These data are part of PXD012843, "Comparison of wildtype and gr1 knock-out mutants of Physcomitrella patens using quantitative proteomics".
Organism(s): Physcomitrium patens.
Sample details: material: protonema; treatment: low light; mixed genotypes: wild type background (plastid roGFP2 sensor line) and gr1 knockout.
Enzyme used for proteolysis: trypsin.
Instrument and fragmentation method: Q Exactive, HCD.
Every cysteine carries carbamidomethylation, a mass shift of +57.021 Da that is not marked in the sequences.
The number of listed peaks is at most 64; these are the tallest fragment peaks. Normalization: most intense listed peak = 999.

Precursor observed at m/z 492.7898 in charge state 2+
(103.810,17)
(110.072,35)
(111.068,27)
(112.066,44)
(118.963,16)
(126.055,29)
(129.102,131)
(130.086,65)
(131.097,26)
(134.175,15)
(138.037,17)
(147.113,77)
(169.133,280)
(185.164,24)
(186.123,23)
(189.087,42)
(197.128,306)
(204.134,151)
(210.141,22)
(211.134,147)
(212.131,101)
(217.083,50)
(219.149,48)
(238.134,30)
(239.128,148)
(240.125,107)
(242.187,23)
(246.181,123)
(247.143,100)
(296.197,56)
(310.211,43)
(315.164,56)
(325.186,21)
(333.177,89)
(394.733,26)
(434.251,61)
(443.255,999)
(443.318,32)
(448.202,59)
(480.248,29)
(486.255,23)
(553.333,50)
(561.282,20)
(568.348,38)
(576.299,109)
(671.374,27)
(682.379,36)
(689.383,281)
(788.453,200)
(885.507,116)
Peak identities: 147.113 y1+ +K, 204.134 y2+ +G, 333.177 y3+ +E, 448.202 y4+ +D, 576.299 y5+ +K, 689.383 y6+ +I, 788.453 y7+ +V, 394.733 y7++, 885.507 y8+ +P, 443.255 y8++, 197.128 b2+ +VP, 296.197 b3+ +V, 129.102 y1-H2O+, 130.086 y1-NH3+, 186.123 y2-H2O+, 315.164 y3-H2O+, 671.374 y6-H2O+, 434.251 y8-H2O++, 169.133 a2+, 242.187 internal IK, 310.211 internal PVI, 486.255 internal IKDE, 553.333 internal PVIKD, 682.379 internal PVIKDE
Call: VPVIKDEGK
Reliability: 0.99
PTMs: none; Explained intensity: 72%; Bond coverage: 8 of 8; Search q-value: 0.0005; Protein match: DHAR class glutathione S-transferase (DHAR1, K9Y386); Residues whose order the peaks leave open: none